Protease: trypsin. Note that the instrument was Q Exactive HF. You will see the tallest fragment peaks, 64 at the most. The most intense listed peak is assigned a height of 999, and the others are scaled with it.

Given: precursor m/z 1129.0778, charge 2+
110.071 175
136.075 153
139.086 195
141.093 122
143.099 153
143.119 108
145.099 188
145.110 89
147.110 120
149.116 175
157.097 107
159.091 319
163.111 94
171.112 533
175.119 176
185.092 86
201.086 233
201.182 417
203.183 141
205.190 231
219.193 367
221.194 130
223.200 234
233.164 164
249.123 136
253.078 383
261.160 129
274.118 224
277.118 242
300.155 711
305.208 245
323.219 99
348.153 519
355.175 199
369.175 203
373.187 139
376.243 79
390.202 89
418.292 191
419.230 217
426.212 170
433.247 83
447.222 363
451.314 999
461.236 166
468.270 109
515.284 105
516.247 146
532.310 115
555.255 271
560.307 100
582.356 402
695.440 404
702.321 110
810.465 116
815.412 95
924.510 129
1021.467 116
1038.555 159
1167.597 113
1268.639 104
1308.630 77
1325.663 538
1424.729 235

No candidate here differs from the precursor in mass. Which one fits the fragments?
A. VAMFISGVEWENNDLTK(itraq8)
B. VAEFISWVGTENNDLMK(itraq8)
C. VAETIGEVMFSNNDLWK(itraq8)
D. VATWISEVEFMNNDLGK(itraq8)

Choose B, VAEFISWVGTENNDLMK(itraq8). Matches (b and y ions) = 2 for A, 14 for B, 3 for C and 2 for D.

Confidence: 99%
Explained peaks: 451.31 y1 +K(itraq8), 582.36 y2 +M, 695.44 y3 +L, 810.47 y4 +D, 924.51 y5 +N, 1038.56 y6 +N, 1167.60 y7 +E, 1268.64 y8 +T, 1325.66 y9 +G, 1424.73 y10 +V, 171.11 b2 +VA, 300.16 b3 +E, 447.22 b4 +F, 560.31 b5 +I, 1308.63 y9-17, 815.41 b7-18, 143.12 a2, 419.23 a4, 532.31 a5, 157.10 VG internal, 201.09 AE internal, 233.16 FI-28 internal, 249.12 EF-28 internal, 261.16 FI internal, 274.12 SW internal, 277.12 EF internal, 348.15 AEF internal, 355.18 SWV-18 internal, 373.19 SWV internal, 390.20 EFI internal, 461.24 AEFI internal, 159.09 Imm-W